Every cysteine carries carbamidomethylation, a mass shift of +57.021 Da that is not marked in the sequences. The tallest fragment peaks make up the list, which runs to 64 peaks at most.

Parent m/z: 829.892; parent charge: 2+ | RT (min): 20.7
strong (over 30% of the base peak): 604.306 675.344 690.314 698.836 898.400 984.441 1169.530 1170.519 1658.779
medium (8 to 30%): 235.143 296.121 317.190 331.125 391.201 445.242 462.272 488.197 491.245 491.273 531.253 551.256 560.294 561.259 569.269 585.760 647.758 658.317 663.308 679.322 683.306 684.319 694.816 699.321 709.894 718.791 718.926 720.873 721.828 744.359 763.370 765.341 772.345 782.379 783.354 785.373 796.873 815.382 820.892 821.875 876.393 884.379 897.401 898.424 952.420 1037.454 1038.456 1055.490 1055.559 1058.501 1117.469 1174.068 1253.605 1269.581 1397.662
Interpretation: VYAGVNASDVNYSSGR, near certain
Mods: none
Chemical formula: C70H107N21O26
Intensity explained: 52%
Bond coverage: 10 of 15
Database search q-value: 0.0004
From protein: Enoyl reductase (ER) domain-containing protein (CHLRE_16g677950v5, A0A2K3CV96)
Protein positions: 365-380
Taxon: Chlamydomonas reinhardtii
Neutral mass: 1657.769 Da
Assignments: a2 = 235.143, b4 = 391.201, y5-H2O = 551.256, y5 = 569.269, b6 = 604.306, b7-NH3 = 658.317, y13++ = 663.308, b7 = 675.344, y6 = 683.306, y14-NH3++ = 690.314, y14++ = 698.836, b8-H2O = 744.359, y7-NH3 = 765.341, y7 = 782.379, prec-H2O++ = 820.892, y8 = 897.401, y9 = 984.441, y10-H2O = 1037.454, y10-NH3 = 1038.456, y10 = 1055.490, y11 = 1169.530, prec = 1658.779

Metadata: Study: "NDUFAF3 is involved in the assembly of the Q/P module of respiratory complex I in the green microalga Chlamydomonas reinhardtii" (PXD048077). This sample is of Chlamydomonas reinhardtii origin. Purified mitochondria lysed in DDM/Triton buffer; FLAG or Protein G (anti-TYKY) immunoprecipitation; eluates reduced, alkylated, trypsin digested; nanoElute 2 on Aurora C18 column, 70 min gradient, TIMS-TOF Pro 2, DDA. Sample details: material: purified mitochondria; extract: immunoprecipitation eluate. Cleavage enzyme: trypsin. The instrument was Q Exactive.